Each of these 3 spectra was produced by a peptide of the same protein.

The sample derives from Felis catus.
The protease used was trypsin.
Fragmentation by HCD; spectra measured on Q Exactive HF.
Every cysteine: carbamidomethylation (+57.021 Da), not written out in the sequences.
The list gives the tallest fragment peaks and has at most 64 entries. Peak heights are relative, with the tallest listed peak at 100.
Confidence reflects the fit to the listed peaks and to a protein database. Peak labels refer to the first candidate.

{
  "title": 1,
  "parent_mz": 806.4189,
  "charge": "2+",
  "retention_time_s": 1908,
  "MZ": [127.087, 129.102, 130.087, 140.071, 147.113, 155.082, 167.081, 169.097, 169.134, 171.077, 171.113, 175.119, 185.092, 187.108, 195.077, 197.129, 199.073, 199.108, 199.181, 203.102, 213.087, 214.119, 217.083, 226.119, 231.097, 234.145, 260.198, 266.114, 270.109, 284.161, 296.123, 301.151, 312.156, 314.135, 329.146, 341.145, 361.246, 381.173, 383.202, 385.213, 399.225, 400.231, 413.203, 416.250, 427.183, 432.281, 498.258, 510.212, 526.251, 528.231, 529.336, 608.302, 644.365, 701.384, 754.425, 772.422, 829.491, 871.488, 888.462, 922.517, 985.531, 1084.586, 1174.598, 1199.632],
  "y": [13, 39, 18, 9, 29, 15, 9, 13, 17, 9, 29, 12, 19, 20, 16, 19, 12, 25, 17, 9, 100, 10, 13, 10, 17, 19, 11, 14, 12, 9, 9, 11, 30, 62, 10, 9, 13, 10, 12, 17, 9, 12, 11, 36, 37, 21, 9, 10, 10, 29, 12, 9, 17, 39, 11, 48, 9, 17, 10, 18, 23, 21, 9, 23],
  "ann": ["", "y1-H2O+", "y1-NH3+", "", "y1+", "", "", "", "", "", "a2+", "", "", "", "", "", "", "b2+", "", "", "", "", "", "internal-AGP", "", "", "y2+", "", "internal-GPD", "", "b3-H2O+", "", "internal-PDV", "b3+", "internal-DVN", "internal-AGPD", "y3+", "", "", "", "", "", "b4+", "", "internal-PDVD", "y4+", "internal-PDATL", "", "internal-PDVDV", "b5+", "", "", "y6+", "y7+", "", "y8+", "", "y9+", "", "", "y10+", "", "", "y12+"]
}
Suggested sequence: TPDVDVNVAGPDATLK
ID confidence: 99%

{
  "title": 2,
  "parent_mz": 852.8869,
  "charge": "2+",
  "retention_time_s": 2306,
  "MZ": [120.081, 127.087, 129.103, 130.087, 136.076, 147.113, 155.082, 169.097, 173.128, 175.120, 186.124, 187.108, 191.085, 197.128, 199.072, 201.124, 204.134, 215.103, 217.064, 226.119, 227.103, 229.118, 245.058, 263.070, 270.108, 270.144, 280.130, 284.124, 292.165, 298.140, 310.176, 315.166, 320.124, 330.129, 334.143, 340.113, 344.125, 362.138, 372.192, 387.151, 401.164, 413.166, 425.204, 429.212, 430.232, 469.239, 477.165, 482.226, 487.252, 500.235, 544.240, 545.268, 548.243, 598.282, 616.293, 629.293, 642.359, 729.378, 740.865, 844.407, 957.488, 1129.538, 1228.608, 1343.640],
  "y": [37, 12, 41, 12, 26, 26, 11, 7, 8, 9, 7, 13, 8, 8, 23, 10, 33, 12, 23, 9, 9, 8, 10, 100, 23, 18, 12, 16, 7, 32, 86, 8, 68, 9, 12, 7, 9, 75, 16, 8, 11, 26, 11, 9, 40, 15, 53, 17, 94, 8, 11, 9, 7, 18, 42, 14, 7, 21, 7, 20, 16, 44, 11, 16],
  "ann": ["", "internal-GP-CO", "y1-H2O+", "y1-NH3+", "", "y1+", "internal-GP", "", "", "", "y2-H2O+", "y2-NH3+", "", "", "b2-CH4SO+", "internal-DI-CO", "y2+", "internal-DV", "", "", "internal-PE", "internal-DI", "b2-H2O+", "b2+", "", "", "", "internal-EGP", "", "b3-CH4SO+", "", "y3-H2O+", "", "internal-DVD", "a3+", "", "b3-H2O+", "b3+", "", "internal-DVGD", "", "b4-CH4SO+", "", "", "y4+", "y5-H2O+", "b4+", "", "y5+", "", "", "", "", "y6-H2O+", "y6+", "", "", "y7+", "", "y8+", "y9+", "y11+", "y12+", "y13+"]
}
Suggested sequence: M(ox)DVDVGDIDIEGPEGK
ID confidence: 99%

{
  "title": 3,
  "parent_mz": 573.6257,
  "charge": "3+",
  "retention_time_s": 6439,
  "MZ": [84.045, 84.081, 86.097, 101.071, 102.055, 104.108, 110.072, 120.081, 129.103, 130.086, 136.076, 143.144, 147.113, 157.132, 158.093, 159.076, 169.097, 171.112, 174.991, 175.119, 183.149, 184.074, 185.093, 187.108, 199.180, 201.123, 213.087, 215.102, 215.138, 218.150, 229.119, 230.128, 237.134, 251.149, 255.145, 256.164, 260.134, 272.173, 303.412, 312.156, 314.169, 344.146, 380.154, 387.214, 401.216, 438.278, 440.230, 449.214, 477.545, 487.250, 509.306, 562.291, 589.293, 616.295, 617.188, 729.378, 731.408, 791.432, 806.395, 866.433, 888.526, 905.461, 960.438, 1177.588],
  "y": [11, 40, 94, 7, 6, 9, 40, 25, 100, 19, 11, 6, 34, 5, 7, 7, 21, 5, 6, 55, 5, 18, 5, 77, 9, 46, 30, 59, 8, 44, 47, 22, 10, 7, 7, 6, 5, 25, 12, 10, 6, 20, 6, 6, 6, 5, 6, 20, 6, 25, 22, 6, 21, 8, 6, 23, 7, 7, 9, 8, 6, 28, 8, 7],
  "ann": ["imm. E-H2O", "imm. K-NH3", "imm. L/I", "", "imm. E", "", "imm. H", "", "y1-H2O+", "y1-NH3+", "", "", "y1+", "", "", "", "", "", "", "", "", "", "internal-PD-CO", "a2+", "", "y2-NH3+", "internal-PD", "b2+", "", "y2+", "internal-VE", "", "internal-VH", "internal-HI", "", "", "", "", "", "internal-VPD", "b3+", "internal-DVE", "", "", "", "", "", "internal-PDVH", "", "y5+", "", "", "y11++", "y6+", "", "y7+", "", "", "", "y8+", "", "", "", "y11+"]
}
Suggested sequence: VDVEVPDVHIEGPDAK
ID confidence: 99%

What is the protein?
AHNAK nucleoprotein (AHNAK, A0ABI8ARF9).